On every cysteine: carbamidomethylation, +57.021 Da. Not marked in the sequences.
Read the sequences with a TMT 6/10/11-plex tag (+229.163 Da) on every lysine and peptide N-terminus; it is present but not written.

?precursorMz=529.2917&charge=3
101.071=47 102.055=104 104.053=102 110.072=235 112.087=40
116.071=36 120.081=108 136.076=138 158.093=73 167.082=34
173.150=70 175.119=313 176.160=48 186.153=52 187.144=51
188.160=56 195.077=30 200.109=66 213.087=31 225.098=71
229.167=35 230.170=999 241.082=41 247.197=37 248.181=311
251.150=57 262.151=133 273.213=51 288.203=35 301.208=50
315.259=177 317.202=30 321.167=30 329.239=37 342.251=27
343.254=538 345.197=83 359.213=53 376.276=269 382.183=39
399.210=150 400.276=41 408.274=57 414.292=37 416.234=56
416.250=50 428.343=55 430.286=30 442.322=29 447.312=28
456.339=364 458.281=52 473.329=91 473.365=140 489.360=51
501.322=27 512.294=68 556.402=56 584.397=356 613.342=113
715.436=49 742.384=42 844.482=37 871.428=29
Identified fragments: 101.071 is Imm-Q, 102.055 is Imm-E, 104.053 is Imm-M, 110.072 is Imm-H, 112.087 is Imm-R-NH3, 158.093 is y1-NH3, 175.119 is y1, 200.109 is y3++, 225.098 is int HS, 230.170 is cleaved tag, 251.150 is int LH, 262.151 is y2, 315.259 is a1, 343.254 is b1, 382.183 is y3-NH3, 399.210 is y3, 428.343 is a2, 456.339 is b2, 512.294 is y4, 556.402 is a3, 584.397 is b3, 613.342 is y5, 715.436 is b4, 742.384 is y6, 844.482 is b5, 871.428 is y7
Peptide: LLQMEETLHSR (confident, 99%)
Elemental formula: C65[13C]4H117N18[15N]O21S | Monoisotopic mass: 1584.8497 Da | Explained intensity: 64% | Backbone bonds with an ion: 10 of 10 | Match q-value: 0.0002 | Measured neutral mass: 1584.853 Da | Residues whose order the peaks leave open: none

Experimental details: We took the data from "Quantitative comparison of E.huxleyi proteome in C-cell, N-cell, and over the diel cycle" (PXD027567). Source species: Emiliania huxleyi. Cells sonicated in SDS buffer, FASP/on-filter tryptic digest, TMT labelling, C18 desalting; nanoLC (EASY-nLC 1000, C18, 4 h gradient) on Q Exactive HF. Protein digestion was performed with trypsin. The measurements used Q Exactive HF as the mass spectrometer and HCD for fragmentation.